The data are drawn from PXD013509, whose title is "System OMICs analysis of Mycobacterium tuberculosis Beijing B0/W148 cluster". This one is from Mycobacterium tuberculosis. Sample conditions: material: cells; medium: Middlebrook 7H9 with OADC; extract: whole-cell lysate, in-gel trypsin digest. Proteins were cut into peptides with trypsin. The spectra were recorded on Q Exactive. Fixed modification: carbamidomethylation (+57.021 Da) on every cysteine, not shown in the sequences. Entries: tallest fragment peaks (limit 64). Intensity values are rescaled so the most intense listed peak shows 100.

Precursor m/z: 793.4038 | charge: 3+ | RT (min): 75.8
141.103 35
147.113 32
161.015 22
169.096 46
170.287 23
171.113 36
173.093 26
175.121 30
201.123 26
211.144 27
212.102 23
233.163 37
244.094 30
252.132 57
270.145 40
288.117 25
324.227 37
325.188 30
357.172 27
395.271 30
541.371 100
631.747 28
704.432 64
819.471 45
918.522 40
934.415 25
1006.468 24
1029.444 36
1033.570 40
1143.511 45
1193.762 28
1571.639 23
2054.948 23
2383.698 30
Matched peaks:
- 147.113: y1
- 201.123: y2-NH3
- 233.163: a2
- 252.132: int PAT-H2O
- 270.145: int PAT
- 288.117: int TAD
- 324.227: int PLL
- 541.371: y5
- 704.432: y6
- 819.471: y7
- 918.522: y8
- 934.415: b8
- 1033.570: y9
Candidates, best first: {"FLDQLDAMAPATADVDYPLLAK": "90%"}
Elemental formula: C108H168N24O34S | Calculated mass: 2377.1875 Da | Intensity explained: 48% | Backbone bonds with an ion: 7 of 21 | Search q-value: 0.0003 | Protein's organism: Mycobacterium tuberculosis | Stretches of unproven order: F1-M8, A9-A13, P18-A21